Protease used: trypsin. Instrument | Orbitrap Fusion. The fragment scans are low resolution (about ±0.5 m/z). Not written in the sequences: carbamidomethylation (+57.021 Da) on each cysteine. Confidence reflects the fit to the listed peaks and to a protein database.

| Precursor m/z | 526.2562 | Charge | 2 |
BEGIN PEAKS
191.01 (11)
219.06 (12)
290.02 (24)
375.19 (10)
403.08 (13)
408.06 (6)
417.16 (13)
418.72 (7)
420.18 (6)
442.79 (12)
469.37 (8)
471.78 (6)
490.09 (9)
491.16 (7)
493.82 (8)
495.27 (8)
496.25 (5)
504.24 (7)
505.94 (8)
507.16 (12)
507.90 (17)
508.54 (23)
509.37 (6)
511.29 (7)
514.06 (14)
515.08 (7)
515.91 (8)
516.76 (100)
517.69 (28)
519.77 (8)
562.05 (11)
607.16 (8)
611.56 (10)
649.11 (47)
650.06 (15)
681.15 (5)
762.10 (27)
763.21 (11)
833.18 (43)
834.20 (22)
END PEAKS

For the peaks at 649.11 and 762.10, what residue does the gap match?
The observed gap, 112.99, agrees with the residue mass of leucine or isoleucine (L/I), 113.08.

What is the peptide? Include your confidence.
AFALSEEER - 99%

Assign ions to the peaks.
516.76 precursor-H2O++ | 649.11 y5 | 833.18 y7 | 762.10 y6 | 290.02 b3 | 834.20 y7 isotope | 650.06 y5 isotope | 417.16 y7++ | 403.08 b4 | 219.06 b2 | 763.21 y6 isotope | 562.05 y4 | 191.01 a2 | 490.09 b5 | 408.06 y7-H2O++

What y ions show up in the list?
y4, y5, y6 and y7.

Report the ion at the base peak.
m/z 516.76 represents precursor-H2O++, namely the whole peptide after loss of water.

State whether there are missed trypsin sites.
Missed cleavages: none.

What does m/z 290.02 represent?
The annotation at m/z 290.02 is b3, which stands for the first 3 residues (AFA), charge 1+.